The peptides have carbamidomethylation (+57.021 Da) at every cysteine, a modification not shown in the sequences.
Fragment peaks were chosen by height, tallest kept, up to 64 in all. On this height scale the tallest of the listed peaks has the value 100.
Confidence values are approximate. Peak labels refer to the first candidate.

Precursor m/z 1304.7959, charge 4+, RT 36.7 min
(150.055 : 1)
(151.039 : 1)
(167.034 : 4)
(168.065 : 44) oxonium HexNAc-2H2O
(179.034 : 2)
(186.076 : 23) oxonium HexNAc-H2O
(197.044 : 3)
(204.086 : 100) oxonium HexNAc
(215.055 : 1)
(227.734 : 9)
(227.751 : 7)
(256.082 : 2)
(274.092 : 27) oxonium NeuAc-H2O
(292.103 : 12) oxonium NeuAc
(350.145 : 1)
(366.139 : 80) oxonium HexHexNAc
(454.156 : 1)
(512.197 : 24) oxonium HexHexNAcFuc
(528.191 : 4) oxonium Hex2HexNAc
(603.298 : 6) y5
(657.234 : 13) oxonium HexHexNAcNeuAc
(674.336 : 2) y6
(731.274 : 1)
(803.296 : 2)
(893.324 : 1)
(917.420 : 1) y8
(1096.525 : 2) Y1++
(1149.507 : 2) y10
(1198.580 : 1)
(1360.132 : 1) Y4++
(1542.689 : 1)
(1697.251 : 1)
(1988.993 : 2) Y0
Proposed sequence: AVISLLNETMNEAPEETK carrying about 3227 Da of N-glycan of unsettled composition
Match confidence: 90%
Measured neutral mass: 5215.154 Da

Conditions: Digestion enzyme: trypsin. Precursors were fragmented using HCD.